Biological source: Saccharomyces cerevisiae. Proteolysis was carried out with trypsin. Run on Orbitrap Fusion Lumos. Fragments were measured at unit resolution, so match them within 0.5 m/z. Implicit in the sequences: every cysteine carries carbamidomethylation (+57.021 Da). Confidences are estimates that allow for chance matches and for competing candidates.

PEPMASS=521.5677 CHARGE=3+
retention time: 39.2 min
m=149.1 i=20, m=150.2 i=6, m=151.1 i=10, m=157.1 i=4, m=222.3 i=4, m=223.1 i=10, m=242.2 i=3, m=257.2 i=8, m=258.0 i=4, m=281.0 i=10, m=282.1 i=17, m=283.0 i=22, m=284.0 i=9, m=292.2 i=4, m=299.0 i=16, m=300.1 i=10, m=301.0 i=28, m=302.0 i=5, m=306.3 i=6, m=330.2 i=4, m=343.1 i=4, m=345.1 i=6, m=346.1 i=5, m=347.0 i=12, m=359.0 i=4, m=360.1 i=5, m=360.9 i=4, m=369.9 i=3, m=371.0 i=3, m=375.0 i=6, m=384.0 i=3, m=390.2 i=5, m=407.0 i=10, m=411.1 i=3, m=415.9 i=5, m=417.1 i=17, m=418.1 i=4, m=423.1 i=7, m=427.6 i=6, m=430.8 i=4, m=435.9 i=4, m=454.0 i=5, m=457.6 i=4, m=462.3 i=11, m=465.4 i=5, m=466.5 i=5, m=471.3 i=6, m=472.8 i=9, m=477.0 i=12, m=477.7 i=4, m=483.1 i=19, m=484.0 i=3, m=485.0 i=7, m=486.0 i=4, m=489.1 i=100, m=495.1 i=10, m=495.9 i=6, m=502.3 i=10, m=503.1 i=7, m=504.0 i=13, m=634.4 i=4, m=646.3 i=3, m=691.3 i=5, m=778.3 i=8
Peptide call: RRMS[+79.9663]SSSGGDSISR (fair, 70%); alternatively RRMSS[+79.9663]SSGGDSISR (speculative, 15%); alternatively RRMSSS[+79.9663]SGGDSISR (speculative, 10%)
Measured neutral mass: 1561.681 Da
Annotated peaks, assuming the first:
257.2 → b4-H3PO4 2+
301.0 → b5-H3PO4 2+
462.3 → y4
477.0 → y10 2+
489.1 → p-H3PO4 3+
502.3 → b10-H3PO4 2+
634.4 → y6
691.3 → y7
778.3 → y8